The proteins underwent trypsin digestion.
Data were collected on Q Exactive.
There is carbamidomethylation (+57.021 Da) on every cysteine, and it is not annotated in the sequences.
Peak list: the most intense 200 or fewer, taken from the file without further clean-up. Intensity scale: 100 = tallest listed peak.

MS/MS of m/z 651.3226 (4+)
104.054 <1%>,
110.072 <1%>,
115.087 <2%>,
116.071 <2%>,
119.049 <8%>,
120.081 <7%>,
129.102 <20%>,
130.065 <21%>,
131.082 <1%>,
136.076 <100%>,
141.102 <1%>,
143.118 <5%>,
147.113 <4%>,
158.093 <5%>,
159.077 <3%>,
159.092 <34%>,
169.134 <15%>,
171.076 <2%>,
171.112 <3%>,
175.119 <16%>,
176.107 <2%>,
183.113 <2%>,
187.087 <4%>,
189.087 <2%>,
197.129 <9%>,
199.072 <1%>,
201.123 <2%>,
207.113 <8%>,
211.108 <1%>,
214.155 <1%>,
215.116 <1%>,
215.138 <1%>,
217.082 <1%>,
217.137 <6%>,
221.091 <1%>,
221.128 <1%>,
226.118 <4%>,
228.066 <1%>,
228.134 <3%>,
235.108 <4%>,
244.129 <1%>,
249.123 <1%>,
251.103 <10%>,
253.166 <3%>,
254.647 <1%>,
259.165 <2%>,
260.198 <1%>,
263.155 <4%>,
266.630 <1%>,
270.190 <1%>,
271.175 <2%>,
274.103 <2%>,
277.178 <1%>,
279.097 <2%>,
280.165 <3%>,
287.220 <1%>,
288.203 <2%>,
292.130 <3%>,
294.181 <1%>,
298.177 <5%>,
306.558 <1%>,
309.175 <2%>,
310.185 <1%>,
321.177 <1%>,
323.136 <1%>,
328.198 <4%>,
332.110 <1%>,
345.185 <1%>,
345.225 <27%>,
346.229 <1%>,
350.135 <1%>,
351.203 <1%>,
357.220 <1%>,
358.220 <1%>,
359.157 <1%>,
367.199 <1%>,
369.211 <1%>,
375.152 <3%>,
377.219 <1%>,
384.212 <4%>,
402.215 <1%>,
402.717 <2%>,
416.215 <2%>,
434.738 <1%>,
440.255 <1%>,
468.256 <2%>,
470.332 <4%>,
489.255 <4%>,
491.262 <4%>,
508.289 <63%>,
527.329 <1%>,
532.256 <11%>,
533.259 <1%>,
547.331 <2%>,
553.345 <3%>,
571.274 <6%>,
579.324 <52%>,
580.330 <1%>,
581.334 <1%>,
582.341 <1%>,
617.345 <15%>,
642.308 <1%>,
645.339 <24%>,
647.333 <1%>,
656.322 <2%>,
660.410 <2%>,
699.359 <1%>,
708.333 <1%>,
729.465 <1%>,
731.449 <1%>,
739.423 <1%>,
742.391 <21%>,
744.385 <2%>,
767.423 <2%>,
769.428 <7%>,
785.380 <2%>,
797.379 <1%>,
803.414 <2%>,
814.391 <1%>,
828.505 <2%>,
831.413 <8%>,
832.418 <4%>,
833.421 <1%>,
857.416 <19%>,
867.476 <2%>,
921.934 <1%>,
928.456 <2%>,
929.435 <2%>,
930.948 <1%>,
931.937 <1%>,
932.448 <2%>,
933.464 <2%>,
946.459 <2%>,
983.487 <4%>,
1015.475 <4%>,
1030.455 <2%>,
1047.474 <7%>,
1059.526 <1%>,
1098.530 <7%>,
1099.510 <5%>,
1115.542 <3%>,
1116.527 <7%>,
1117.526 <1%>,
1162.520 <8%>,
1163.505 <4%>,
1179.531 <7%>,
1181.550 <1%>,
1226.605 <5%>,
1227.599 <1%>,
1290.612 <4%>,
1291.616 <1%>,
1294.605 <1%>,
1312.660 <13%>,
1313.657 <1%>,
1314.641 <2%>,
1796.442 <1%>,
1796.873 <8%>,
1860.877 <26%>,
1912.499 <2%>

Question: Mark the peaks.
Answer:
imm Y 136.076
y4 508.289
y5 579.324
imm W 159.092
y3 345.225
b16 1860.877
b5 645.339
y6 742.391
y7 857.416
y1 175.119
a5 617.345
int. PV-CO 169.134
y12 1312.660
b4 532.256
int. DY-CO 251.103
int. PV 197.129
b6 831.413
b16-CH4SO 1796.873
int. YA-CO 207.113
b9 1162.520
y10 1116.527
y10-H2O 1098.530
b8 1047.474
int. PVTSAD 571.274
int. GI-CO 143.118
y10-NH3 1099.510
y1-NH3 158.093
int. PVT 298.177
y4-NH3 491.262
y3-NH3 328.198
b10 1290.612
y9 1015.475
int. YA 235.108
b6+i 832.418
int. PVT-H2O 280.165
int. SA 159.077
b2-NH3 253.166
int. GI 171.112
int. AYG 292.130
int. TSAD 375.152
y8 928.456
int. DY 279.097
int. SAD 274.103
b8-NH3 1030.455
y2-NH3 271.175
int. TS-H2O 171.076
int. VT-H2O 183.113
b7 932.448
y2 288.203
int. TS 189.087
b6²⁺ 416.215
int. VT 201.123
b6-CH4SO 767.423
b13-H2O²⁺ 785.380
b4-CH4SO 468.256
b4²⁺ 266.630
imm M 104.054
int. TDD 332.110
b2 270.190
b6-NH3 814.391
int. DK 244.129
int. DDK 359.157
int. TD 217.082
y4²⁺ 254.647
int. SA-CO 131.082
b16-H2O²⁺ 921.934
a3 357.220
y10+i 1117.526
int. TD-H2O 199.072
int. ADY 350.135
int. YG 221.091
y12+i 1313.657
y3+i 346.229
b4+i 533.259
b6+2i 833.421
y5+i 580.330
b16²⁺ 930.948
b10+i 1291.616

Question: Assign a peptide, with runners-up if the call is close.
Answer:
1) LRDM(ox)IWTDDKPVTSADYAYGIR [99%]

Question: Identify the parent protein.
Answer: Oligopeptide ABC transporter substrate-bindingprotein (TPE_2092, S6A4N0, Treponema pedis), residues 97 to 118.